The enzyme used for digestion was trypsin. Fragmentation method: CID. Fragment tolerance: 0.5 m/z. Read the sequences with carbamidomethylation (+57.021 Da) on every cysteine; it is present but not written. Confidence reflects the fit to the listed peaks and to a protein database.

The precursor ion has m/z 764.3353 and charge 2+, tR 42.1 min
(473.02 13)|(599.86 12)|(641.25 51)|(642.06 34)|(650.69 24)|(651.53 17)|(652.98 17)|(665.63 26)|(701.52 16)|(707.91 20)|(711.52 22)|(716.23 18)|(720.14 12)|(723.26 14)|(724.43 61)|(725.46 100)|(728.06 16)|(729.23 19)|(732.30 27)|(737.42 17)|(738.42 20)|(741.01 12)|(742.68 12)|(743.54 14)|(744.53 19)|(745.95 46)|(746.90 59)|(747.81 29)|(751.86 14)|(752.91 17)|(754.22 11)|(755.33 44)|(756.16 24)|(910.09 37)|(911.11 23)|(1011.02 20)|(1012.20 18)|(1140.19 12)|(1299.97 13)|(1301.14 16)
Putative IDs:
#1 LNCETGSLDDEFK, probability 99%
Intensity explained: 19%
Backbone bonds with an ion: 5 of 12
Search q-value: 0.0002
Residues the ladder does not order: L1-N2, G6-L8, D9-K13
Explained peaks: 755.33 [prec-H2O++] | 910.09 [y8+] | 650.69 [y11++] | 911.11 [y8+ M+1] | 1011.02 [y9+] | 652.98 [y5+] | 1140.19 [y10+] | 599.86 [b5-H2O+]